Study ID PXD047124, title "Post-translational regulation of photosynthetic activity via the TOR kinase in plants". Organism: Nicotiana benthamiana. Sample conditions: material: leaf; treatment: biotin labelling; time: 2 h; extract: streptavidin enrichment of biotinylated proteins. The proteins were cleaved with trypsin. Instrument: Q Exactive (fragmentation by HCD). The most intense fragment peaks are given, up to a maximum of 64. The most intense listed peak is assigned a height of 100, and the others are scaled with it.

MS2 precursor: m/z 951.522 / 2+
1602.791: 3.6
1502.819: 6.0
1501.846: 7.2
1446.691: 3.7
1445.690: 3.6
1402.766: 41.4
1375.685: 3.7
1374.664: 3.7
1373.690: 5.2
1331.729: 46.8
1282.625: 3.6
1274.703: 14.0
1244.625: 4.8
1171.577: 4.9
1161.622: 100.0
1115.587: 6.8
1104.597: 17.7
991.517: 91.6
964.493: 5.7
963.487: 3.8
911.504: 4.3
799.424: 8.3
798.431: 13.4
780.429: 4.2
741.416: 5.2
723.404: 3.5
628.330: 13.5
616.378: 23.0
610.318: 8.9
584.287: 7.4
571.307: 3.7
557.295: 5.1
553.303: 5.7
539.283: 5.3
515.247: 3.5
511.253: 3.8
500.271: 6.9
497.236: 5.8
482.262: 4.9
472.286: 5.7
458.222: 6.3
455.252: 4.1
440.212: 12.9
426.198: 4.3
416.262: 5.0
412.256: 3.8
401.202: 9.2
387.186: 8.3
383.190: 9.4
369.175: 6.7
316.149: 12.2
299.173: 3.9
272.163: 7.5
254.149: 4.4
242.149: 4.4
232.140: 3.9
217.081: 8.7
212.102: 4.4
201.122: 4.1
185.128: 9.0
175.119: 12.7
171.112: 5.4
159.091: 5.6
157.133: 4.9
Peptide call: ALSEVAGIGLPYDSLGAIR 99%
PTMs: none
Cleavages seen: 13 of 18
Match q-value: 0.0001
Order not shown by the fragments: A1-L2, P11-D13, G16-I18
Fragment annotation:
- 175.119: y1
- 416.262: y4
- 616.378: y6
- 991.517: y9
- 1104.597: y10
- 1161.622: y11
- 1274.703: y12
- 1331.729: y13
- 1402.766: y14
- 1501.846: y15
- 185.128: b2
- 272.163: b3
- 401.202: b4
- 500.271: b5
- 571.307: b6
- 628.330: b7
- 741.416: b8
- 798.431: b9
- 1373.690: b14
- 254.149: b3-H2O
- 383.190: b4-H2O
- 482.262: b5-H2O
- 610.318: b7-H2O
- 723.404: b8-H2O
- 780.429: b9-H2O
- 157.133: a2
- 171.112: internal VA
- 201.122: internal LS
- 217.081: internal SE
- 242.149: internal AGI
- 299.173: internal AGIG
- 316.149: internal SEV
- 387.186: internal SEVA